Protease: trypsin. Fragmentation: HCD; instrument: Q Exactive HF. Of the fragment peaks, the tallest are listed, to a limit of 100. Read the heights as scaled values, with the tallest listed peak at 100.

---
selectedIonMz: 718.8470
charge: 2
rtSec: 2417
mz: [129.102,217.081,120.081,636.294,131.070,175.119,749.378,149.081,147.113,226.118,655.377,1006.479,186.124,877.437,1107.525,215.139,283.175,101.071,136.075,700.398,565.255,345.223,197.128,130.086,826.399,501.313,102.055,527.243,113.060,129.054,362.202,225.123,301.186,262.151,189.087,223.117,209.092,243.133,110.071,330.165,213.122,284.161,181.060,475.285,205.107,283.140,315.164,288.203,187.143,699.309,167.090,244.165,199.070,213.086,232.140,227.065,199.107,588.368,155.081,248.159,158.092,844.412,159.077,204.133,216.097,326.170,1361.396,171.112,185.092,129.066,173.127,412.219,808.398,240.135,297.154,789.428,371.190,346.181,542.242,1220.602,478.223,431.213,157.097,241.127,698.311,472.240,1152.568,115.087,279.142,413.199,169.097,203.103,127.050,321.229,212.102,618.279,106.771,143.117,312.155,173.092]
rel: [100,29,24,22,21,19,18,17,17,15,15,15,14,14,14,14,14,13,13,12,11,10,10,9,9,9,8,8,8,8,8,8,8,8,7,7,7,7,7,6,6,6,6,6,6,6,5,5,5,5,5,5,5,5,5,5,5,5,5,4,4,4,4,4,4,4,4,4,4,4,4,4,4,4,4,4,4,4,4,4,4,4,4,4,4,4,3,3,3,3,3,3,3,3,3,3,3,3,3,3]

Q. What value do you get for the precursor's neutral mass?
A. From (m/z − 1.00728) × 2 we get 1435.679 Da.

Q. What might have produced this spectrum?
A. SELTEQLASSESR
Probability correct: 99%

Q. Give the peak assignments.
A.
Q immonium 101.071
E immonium 102.055
y_1-NH3 158.092
y_1 175.119
a_2 189.087
b_2-H2O 199.070
b_2 217.081
y_2 262.151
b_3-H2O 312.155
b_3 330.165
EQL internal 371.190
b_4-H2O 413.199
b_4 431.213
LTEQ internal 472.240
y_4 478.223
b_5-H2O 542.242
y_5 565.255
y_6-H2O 618.279
y_6 636.294
y_7 749.378
y_8 877.437
y_9 1006.479
y_10 1107.525
y_11 1220.602

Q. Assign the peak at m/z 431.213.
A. The peak at m/z 431.213 is assigned to b_4, which represents the first 4 residues (SELT), charge 1+.